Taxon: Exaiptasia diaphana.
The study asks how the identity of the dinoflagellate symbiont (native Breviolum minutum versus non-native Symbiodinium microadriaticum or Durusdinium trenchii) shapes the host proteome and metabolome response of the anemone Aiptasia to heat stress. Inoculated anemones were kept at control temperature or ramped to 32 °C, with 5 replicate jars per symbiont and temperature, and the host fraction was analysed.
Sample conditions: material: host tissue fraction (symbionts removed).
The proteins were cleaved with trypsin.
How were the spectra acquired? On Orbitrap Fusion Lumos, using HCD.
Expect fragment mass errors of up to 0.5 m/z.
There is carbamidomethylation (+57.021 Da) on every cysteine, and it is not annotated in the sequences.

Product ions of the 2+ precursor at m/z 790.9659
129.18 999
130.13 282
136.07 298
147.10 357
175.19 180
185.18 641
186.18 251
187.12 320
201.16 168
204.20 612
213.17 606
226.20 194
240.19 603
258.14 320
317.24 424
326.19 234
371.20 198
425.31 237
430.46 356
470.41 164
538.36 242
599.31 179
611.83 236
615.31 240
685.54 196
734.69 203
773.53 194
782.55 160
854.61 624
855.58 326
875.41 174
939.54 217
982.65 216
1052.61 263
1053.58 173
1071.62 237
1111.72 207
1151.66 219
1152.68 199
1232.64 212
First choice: IVEQEKPDIVLLGK
P(correct): 99%
Other contenders: -
PTMs: none
Monoisotopic mass: 1579.9185 Da
Error: -0.8 ppm
Backbone bonds with an ion: 11 of 13
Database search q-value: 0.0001
Species: Exaiptasia diaphana
Ion assignments: 129.18 is y1-H2O, 147.10 is y1, 185.18 is a2, 187.12 is y2-NH3, 204.20 is y2, 213.17 is b2, 317.24 is y3, 430.46 is y4, 470.41 is b4 or b8(2+), 599.31 is b5, 734.69 is y13(2+), 854.61 is y8, 855.58 is y8 isotope, 939.54 is b8, 982.65 is y9, 1052.61 is b9, 1053.58 is b9 isotope, 1111.72 is y10, 1151.66 is b10, 1152.68 is b10 isotope